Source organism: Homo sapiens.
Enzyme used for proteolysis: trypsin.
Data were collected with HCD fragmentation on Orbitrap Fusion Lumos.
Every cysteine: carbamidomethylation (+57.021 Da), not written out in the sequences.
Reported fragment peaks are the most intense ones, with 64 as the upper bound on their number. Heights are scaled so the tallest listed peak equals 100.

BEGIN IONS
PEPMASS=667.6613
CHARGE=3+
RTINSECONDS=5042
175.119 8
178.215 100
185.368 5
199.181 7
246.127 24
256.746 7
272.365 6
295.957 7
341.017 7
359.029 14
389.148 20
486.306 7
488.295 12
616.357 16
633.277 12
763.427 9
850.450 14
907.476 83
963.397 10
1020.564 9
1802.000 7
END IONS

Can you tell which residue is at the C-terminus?
Residue: arginine (R).

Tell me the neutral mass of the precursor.
The value is 1999.962 Da, the product of (m/z − 1.00728) and 3.

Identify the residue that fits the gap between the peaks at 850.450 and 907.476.
Taking the difference yields 57.026, in agreement with glycine (G), residue mass 57.021.

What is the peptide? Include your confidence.
CLDMIFNSIGSFQAK[GG]R
Certainty: 0.99
Next best: none in contention

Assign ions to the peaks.
| m/z | ion |
|---|---|
| 175.12 | y1+ |
| 246.13 | a2+ |
| 389.15 | b3+ |
| 488.30 | y3+ |
| 616.36 | y4+ |
| 633.28 | b5+ |
| 763.43 | y5+ |
| 850.45 | y6+ |
| 907.48 | y7+ |
| 963.40 | b8-H2O+ |
| 1020.56 | y8+ |

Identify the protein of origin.
Kinesin-like protein KIF23 (KIF23, Q02241), residues 135 to 150.

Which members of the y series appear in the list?
y1, y3, y4, y5, y6, y7 and y8.

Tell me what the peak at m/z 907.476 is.
m/z 907.476: y7+, the last 7 residues (GSFQAKR), charge 1+.